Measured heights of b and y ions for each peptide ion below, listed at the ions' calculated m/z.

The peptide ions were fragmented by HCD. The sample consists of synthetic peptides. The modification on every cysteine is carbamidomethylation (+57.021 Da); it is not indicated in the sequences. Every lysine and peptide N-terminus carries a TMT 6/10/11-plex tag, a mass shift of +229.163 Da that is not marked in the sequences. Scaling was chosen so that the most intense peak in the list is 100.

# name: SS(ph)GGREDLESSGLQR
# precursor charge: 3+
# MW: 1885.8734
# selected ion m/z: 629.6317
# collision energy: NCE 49
# m/z;I;label
175.119;100;y1
303.178;8;y2
317.202;11;b1
416.262;4;y3
473.283;9;y4
560.315;14;y5
647.347;30;y6
776.390;17;y7
889.474;19;y8
1004.501;7;y9
1133.543;5;y10
$$$$

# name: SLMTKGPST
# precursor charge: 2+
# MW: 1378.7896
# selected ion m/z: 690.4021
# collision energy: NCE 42
# m/z;I;label
120.066;1;y1
207.098;2;y2
304.150;7;y3
317.202;87;b1
361.172;4;y4
430.286;100;b2
510.320;30;b5++
538.831;24;b6++
561.327;95;b3
587.357;4;b7++
630.873;12;b8++
662.374;62;b4
718.430;45;y5
819.477;39;y6
950.518;21;y7
1063.602;15;y8
1076.654;4;b6
$$$$

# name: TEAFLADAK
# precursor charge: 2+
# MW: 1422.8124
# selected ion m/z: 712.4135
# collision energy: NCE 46
# m/z;I;label
331.218;45;b1
376.276;27;y1
447.313;49;y2
460.260;100;b2
531.298;93;b3
562.340;15;y3
633.377;16;y4
678.366;67;b4
746.461;11;y5
791.450;17;b5
862.487;8;b6
977.514;12;b7
$$$$

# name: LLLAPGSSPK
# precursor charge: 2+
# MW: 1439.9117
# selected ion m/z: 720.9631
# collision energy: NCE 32
# m/z;I;label
343.254;30;b1
376.276;3;y1
401.237;4;y6++
436.756;2;y7++
456.338;41;b2
473.328;32;y2
560.361;7;y3
569.422;53;b3
640.460;73;b4
647.393;4;y4
704.414;6;y5
794.534;2;b6
801.467;100;y6
872.504;31;y7
881.566;3;b7
968.598;6;b8
985.588;15;y8
1098.672;12;y9
$$$$

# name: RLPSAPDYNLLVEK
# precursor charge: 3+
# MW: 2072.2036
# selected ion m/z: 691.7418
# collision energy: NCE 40
# m/z;I;label
193.639;2;b1++
342.224;5;b4++
376.276;35;y1
377.742;5;b5++
386.271;9;b1
426.269;4;b6++
483.782;100;b7++
499.355;3;b2
505.318;49;y2
565.314;17;b8++
604.387;56;y3
622.335;73;b9++
678.877;13;b10++
683.440;4;b4
717.471;31;y4
735.419;2;b11++
754.477;9;b5
830.555;7;y5
944.598;3;y6
966.557;25;b7
1107.661;2;y7
1129.620;4;b8
1243.663;15;b9
1356.747;2;b10
$$$$

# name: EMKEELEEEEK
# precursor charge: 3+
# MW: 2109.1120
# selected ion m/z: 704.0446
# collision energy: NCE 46
# m/z;I;label
359.213;100;b1
376.276;53;y1
424.259;8;b3++
488.781;25;b4++
490.253;37;b2
505.318;30;y2
553.302;47;b5++
609.844;13;b6++
634.361;17;y3
674.365;15;b7++
738.886;7;b8++
763.404;18;y4
847.511;10;b3
892.446;13;y5
976.554;12;b4
1005.530;9;y6
1105.596;9;b5
1134.573;4;y7
$$$$

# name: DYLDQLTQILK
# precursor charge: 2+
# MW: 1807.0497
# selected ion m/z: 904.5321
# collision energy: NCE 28
# m/z;I;label
345.197;33;b1
376.276;70;y1
489.360;50;y2
508.260;18;b2
602.444;20;y3
621.345;31;b3
730.502;13;y4
736.371;100;b4
831.550;35;y5
864.430;27;b5
944.634;19;y6
977.514;34;b6
1072.693;71;y7
1078.562;10;b7
1187.720;19;y8
1206.620;20;b8
1300.804;13;y9
1319.704;26;b9
1432.788;19;b10
1463.867;12;y10
$$$$